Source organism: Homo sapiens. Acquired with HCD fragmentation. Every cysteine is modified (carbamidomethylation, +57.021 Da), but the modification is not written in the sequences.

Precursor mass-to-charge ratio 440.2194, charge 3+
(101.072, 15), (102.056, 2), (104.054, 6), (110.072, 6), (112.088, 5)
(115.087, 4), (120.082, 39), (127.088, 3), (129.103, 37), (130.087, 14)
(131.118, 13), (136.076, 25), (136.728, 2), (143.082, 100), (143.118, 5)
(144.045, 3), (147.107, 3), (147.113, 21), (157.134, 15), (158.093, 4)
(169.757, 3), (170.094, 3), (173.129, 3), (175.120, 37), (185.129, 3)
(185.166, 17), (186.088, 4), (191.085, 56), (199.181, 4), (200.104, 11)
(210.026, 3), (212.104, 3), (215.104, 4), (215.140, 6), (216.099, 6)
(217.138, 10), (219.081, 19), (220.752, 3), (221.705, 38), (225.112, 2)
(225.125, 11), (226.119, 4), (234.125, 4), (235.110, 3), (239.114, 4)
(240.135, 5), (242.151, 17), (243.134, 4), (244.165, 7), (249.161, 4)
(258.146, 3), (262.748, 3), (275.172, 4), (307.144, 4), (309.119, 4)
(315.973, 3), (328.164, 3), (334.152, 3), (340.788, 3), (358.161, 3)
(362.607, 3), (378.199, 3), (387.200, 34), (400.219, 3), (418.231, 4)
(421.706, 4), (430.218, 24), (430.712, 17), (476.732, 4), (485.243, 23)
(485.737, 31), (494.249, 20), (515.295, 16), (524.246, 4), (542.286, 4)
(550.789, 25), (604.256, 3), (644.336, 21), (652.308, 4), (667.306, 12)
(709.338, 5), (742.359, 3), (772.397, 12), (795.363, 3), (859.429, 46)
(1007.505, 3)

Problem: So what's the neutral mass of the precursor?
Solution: Taking the proton mass 1.00728 off the m/z and then multiplying by 3 gives 1317.636 Da.

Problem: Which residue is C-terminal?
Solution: R = arginine.

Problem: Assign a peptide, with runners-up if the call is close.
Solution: SMIQSQEKPDR
Assignment confidence: 99%

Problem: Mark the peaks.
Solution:
175.12,y1
387.20,y3
515.30,y4
644.34,y5
772.40,y6
859.43,y7
430.22,y7++
494.25,y8++
550.79,y9++
219.08,b2
158.09,y1-NH3
421.71,y7-NH3++
485.24,y8-H2O++
485.74,y8-NH3++
191.09,a2
101.07,Imm-Q
102.06,Imm-E
104.05,Imm-M
112.09,Imm-R-NH3

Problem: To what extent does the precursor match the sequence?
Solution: The expected m/z is 440.2188, making the error +1.3 ppm.